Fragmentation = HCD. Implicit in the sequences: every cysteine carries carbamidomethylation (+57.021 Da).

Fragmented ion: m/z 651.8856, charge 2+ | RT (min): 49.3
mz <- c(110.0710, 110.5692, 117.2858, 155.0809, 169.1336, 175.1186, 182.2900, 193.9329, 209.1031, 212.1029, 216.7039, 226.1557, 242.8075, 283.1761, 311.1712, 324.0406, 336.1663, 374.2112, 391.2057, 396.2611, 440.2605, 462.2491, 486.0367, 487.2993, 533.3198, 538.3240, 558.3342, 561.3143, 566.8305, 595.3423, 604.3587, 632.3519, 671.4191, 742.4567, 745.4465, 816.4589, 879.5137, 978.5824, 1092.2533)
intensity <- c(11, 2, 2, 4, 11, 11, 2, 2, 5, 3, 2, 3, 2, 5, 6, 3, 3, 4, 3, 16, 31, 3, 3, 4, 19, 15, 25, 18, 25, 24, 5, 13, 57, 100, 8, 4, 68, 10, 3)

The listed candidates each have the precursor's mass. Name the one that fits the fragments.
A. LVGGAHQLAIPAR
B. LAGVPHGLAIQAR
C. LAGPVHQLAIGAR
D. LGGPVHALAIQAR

Option D.

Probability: 99%
Identified fragments: 175.1186 [y_1+], 374.2112 [y_3+], 487.2993 [y_4+], 558.3342 [y_5+], 671.4191 [y_6+], 742.4567 [y_7+], 879.5137 [y_8+], 440.2605 [y_8++], 978.5824 [y_9+], 538.3240 [y_10++], 566.8305 [y_11++], 595.3423 [y_12++], 561.3143 [b_6+], 632.3519 [b_7+], 533.3198 [a_6+], 604.3587 [a_7+], 155.0809 [int. GP], 209.1031 [int. HA], 212.1029 [int. GGP], 311.1712 [int. GGPV], 391.2057 [int. GPVH], 110.0710 [immonium H]